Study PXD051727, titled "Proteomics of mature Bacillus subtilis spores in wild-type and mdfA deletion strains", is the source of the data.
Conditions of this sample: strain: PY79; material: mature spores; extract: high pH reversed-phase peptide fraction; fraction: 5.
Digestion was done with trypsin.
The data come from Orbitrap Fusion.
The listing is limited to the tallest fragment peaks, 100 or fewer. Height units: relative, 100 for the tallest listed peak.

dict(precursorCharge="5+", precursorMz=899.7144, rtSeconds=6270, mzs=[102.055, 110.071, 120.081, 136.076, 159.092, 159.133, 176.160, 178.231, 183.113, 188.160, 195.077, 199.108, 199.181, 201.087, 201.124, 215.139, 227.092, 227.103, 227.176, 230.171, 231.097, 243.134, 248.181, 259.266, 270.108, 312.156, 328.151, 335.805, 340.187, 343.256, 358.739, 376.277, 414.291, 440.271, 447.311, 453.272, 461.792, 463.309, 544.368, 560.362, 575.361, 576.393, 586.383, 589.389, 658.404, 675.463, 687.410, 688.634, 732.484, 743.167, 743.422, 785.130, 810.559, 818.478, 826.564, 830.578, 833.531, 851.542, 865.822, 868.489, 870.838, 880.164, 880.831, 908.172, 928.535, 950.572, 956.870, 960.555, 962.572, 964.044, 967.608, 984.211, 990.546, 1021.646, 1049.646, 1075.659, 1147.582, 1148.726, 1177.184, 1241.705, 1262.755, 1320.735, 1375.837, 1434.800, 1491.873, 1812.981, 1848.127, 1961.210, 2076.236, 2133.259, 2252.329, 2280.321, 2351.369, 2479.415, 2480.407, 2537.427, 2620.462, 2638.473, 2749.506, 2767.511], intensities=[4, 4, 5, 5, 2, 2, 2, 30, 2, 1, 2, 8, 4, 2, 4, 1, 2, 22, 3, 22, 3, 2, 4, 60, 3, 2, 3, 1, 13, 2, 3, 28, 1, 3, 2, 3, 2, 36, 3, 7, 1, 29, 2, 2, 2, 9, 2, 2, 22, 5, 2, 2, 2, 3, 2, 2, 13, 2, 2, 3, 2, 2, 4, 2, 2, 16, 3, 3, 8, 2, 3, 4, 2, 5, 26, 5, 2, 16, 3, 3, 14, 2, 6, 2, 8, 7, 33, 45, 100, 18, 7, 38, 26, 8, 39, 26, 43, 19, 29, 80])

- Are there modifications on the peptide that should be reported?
  Yes, it carries a TMT 6/10/11-plex tag on the N-terminus, a TMT 6/10/11-plex tag on K1, a TMT 6/10/11-plex tag on K10, deamidation on N12 and a TMT 6/10/11-plex tag on K33.

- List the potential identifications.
  (+229.16)-K(+229.16)EYAVVNLDK(+229.16)LN(+0.98)GFAEGTEVTPELLLETGVISK(+229.16)
Reliability: probable, 95%

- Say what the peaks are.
  102.055 -> E immonium | 120.081 -> F immonium | 136.076 -> Y immonium | 183.113 -> internal VT-H2O | 199.108 -> internal TP | 199.181 -> internal LL-CO | 201.087 -> internal AE | 201.124 -> internal VT | 215.139 -> internal EL-CO | 227.103 -> internal PE | 227.176 -> internal LL | 230.171 -> cleaved tag | 231.097 -> internal TE | 243.134 -> internal EL | 328.151 -> internal TPE | 340.187 -> internal PEL | 358.739 -> b2(2+) | 376.277 -> y1 | 440.271 -> b3(2+) | 453.272 -> internal PELL | 463.309 -> y2 | 576.393 -> y3 | 675.463 -> y4 | 732.484 -> y5 | 833.531 -> y6 | 851.542 -> a3 | 880.164 -> b18(3+) | 950.572 -> b4 | 962.572 -> y7 | 1021.646 -> a5 | 1049.646 -> b5 | 1075.659 -> y8 | 1262.755 -> b7 | 1375.837 -> b8 | 1848.127 -> b10 | 1961.210 -> b11 | 2076.236 -> b12 | 2133.259 -> b13 | 2252.329 -> a14 | 2280.321 -> b14 | 2351.369 -> b15 | 2480.407 -> b16 | 2537.427 -> b17 | 2620.462 -> b18-H2O | 2638.473 -> b18 | 2749.506 -> b19-H2O | 2767.511 -> b19

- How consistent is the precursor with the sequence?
  From the calculated m/z, 899.7139, an error of +0.5 ppm follows.